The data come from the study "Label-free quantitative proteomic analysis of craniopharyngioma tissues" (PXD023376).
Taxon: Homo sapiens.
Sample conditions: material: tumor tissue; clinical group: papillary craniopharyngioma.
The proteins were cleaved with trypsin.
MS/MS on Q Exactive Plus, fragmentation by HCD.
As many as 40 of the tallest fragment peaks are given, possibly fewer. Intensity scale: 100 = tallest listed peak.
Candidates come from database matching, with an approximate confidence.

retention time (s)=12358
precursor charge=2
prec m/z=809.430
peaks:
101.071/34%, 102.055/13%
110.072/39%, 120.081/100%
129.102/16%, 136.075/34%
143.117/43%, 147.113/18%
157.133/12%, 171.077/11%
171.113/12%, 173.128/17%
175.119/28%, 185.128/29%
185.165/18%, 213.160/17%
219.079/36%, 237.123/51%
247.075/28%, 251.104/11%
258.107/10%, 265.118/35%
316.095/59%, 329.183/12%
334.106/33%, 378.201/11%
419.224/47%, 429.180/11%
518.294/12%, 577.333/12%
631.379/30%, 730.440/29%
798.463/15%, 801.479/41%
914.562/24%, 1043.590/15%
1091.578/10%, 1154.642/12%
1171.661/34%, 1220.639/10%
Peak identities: 101.071 = Q immonium, 102.055 = E immonium, 129.102 = y1-18, 143.117 = int AV-28, 147.113 = y1, 157.133 = int LA-28, 171.113 = int AV, 185.128 = int LA, 185.165 = int VL-28, 213.160 = int VL, 219.079 = a2, 247.075 = b2, 258.107 = int QE, 316.095 = b3-18, 329.183 = int SIQ, 334.106 = b3, 419.224 = y4, 429.180 = b4-18, 518.294 = y5, 577.333 = y11-18^2, 631.379 = y6, 730.440 = y7, 801.479 = y8, 914.562 = y9, 1043.590 = y10, 1154.642 = y11-17, 1171.661 = y11
Peptide: DMSIQELAVLVSGQK (confidence 0.99)
Modifications: none; Molecular formula: C69H120N18O24S; Share of listed intensity explained: 64%; Taxon: Homo sapiens; Precursor neutral mass: 1616.845 Da; Stretches of unproven order: D1-M2, S12-Q14